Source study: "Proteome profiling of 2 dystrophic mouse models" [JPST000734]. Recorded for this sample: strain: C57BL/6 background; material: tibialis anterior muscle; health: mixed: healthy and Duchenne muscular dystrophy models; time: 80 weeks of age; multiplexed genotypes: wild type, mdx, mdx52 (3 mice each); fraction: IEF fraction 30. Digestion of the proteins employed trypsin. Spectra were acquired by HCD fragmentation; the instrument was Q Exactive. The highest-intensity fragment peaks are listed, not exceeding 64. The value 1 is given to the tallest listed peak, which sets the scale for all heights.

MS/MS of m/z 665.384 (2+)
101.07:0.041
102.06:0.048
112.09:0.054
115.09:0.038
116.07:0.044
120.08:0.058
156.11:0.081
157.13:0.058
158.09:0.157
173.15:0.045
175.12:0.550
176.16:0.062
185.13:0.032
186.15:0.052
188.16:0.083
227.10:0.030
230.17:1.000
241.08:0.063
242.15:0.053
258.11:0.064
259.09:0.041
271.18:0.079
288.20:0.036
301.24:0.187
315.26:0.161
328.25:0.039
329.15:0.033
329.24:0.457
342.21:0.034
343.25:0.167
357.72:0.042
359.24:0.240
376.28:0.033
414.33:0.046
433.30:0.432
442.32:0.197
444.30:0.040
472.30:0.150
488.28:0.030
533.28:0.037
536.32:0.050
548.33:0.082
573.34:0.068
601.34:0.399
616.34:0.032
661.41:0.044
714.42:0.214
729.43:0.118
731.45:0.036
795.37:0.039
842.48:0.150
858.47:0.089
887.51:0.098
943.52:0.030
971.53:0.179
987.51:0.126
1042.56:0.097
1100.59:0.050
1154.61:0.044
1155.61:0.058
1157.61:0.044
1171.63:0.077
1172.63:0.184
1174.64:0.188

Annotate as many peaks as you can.
imm(Q) at 101.07, imm(E) at 102.06, imm(R-NH3) at 112.09, internal AL-CO at 157.13, y1-NH3 at 158.09, y1 at 175.12, internal AL at 185.13, cleaved tag at 230.17, internal EE-H2O at 241.08, internal LQ at 242.15, internal QE at 258.11, internal EE at 259.09, y2-NH3 at 271.18, y2 at 288.20, a1 at 315.26, internal QEA at 329.15, y3-NH3 at 342.21, b1 at 343.25, y3 at 359.24, a2 at 444.30, b2 at 472.30, y4 at 488.28, a3 at 573.34, b3 at 601.34, y5 at 616.34, b4 at 714.42, y6 at 729.43, b5 at 842.48, y7 at 858.47, b6 at 971.53, y8 at 987.51, b7 at 1042.56

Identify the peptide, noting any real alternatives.
(tmt)-IEELQEALR (very strong)

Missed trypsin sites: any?
None present.

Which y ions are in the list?
y1, y2, y3, y4, y5, y6, y7 and y8.

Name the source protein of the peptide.
Protein Hook homolog 3 (Hook3, Q8BUK6), residues 583 to 591.

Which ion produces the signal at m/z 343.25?
m/z 343.25 is labelled b1, which refers to the first residue (I), charge 1+.